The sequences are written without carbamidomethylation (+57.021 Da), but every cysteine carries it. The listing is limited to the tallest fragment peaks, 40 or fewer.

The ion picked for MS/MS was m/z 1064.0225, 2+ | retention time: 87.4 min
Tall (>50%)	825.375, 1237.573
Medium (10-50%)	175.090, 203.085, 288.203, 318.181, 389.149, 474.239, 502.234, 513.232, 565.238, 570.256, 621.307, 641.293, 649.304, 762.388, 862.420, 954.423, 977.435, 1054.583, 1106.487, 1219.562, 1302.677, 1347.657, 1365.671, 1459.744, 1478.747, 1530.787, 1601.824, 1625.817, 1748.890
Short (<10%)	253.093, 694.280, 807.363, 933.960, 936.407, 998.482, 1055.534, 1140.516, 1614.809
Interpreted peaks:
ion	m/z
y4	513.232
y5	570.256
y6	641.293
y8	825.375
y9	954.423
y11	1140.516
y12	1237.573
y13	1365.671
y14	1478.747
y15	1625.817
b2	203.085
b4	389.149
b5	502.234
b6	649.304
b7	762.388
b12	1302.677
b16	1614.809
b18^2	933.960
b19^2	998.482
y8-H2O	807.363
y9-H2O	936.407
y12-H2O	1219.562
y13-H2O	1347.657
a2	175.090
a5	474.239
a6	621.307
internal HD	253.093
internal GIF	318.181
internal PSAGHD	565.238
First choice: AMEGIFIKPSVEPSAGHDEL (prob. 0.99)
Mods: none
Elemental formula: C94H147N23O31S
Monoisotopic mass: 2126.0354 Da
Protein match: Stromal cell-derived factor 2-like protein 1 (SDF2L1, Q9HCN8)
Location: 202-221
Taxon: Homo sapiens
Precursor neutral mass: 2126.030 Da

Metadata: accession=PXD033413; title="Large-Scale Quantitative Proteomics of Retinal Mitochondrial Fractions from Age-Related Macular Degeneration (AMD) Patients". Source species: Homo sapiens. Experimental condition: material: retinal pigment epithelium, organelle-enriched fraction; clinical group: early AMD (Minnesota Grading System stage 2). Protein cleavage by trypsin. The mass spectrometer was Orbitrap Fusion Lumos.